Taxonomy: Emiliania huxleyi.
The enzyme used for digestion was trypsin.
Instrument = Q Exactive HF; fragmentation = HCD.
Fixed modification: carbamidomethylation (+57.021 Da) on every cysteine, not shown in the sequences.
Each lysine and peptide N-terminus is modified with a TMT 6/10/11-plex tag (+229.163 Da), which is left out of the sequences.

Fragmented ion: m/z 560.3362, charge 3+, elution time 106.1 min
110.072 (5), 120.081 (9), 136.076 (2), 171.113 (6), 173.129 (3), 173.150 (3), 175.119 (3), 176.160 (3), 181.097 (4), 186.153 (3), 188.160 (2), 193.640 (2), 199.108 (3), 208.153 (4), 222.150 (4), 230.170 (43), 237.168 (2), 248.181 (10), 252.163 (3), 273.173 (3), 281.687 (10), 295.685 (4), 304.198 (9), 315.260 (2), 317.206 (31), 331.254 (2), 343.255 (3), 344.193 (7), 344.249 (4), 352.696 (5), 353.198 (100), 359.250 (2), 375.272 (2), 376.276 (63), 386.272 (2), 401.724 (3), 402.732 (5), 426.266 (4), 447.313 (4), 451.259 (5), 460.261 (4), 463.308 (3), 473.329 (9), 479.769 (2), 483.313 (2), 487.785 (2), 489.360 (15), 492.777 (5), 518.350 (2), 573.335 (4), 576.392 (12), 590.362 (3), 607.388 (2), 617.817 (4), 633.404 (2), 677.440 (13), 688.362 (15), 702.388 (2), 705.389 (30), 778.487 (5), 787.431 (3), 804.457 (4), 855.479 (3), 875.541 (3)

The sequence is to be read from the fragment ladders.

Precursor (3+) at m/z 560.3362: neutral mass 1677.987 Da.

y ions, from the C-terminus, starting at water plus a proton (19.018):
y1 376.276: +357.258 = K(+229.16)
y2 489.360: +113.084 = L/I
y3 576.392: +87.032 = S
y4 677.440: +101.048 = T
y5 778.487: +101.047 = T
y6 875.541: +97.054 = P
Taking the last y ion from MH+ leaves 803.45 = an unread stretch

b series (read from the N-terminus; start 1.007, a proton):
b1 386.272: +385.265 = R with the terminal +229.16
b3 590.362: +204.090 = tentatively F + G, order unknown
b4 705.389: +115.027 = D
b5 804.457: +99.068 = V

Result: R(204.090 Da)DVPTTSLK, incomplete where a mass is shown. L = Leu or Ile.

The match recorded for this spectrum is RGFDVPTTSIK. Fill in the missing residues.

204.090 Da is GF, whose residues add up to 204.090.
Its calculated mass is 1677.982 Da, and the precursor gives 1677.987.

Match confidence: confident
Explained peaks: 120.081: immonium F; 171.113: int. PT-CO; 181.097: int. PT-H2O; 193.640: b1^2+; 199.108: int. PT; 222.150: b2^2+; 230.170: whole tag; 295.685: b3^2+; 344.193: b4-H2O^2+; 353.198: b4^2+; 359.250: y1-NH3; 376.276: y1; 386.272: b1; 402.732: b5^2+; 426.266: b2-NH3; 451.259: b6^2+; 489.360: y2; 492.777: b7-H2O^2+; 573.335: b3-NH3; 576.392: y3; 590.362: b3; 677.440: y4; 688.362: b4-NH3; 705.389: b4; 778.487: y5; 787.431: b5-NH3; 804.457: b5; 875.541: y6